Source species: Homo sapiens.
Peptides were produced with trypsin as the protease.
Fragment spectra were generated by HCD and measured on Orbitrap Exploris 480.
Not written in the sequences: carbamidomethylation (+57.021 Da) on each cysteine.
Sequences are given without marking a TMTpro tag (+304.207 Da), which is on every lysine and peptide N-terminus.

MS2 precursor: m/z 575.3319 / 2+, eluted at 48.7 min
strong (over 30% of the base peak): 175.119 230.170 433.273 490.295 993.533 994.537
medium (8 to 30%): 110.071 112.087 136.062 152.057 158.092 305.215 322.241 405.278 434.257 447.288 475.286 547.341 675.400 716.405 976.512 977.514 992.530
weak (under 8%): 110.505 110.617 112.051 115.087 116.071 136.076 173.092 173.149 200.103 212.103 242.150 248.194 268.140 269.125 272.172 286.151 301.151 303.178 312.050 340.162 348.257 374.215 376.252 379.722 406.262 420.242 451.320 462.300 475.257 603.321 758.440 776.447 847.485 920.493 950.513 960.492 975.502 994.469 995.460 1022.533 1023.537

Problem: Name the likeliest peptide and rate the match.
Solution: ELQTAQR - 99%

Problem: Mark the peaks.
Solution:
  175.119 y1
  305.215 whole tag
  434.257 b1
  716.405 y6
  547.341 b2
  112.087 R-NH3 immonium
  158.092 y1-NH3
  675.400 b3
  286.151 y2-NH3
  374.215 y3
  776.447 b4
  406.262 a1
  475.257 y4
  758.440 b4-H2O
  303.178 y2
  847.485 b5
  301.151 internal-QTA
  603.321 y5

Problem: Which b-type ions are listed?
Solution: b1, b2, b3, b4 and b5.

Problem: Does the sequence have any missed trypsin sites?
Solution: The peptide contains none.

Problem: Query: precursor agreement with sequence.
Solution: Theoretical m/z 575.3310; mass error +1.6 ppm.